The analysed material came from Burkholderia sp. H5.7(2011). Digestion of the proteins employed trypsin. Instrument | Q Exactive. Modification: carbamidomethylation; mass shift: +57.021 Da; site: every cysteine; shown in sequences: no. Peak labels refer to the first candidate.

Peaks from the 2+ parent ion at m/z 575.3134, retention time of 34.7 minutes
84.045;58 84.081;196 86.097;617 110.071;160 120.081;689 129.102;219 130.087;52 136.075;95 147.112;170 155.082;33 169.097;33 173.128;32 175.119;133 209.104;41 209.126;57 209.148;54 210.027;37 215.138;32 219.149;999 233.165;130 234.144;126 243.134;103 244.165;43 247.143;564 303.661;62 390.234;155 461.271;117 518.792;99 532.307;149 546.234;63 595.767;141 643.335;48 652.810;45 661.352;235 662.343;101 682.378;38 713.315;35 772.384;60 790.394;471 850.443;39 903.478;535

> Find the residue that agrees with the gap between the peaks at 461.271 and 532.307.
Here the gap is 71.036, a match for alanine (A) with its residue mass of 71.037.

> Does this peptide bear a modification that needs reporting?
Negative.

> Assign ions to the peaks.
147.112: y1 +K | 234.144: y2 +S | 390.234: y4 +GV | 461.271: y5 +A | 532.307: y6 +A | 661.352: y7 +E | 790.394: y8 +E | 903.478: y9 +L | 247.143: b2 +VF | 129.102: y1-H2O | 130.087: y1-NH3 | 643.335: y7-H2O | 772.384: y8-H2O | 219.149: a2 | 215.138: internal LE-CO | 243.134: internal LE | 84.045: imm. E-H2O | 84.081: imm. K-NH3 | 86.097: imm. L/I | 120.081: imm. F

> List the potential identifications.
VFLEEAAGVSK - 99%

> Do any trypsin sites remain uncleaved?
Zero.

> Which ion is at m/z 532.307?
You are looking at y6 at m/z 532.307, which corresponds to the last 6 residues (AAGVSK), charge 1+.

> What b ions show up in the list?
b2.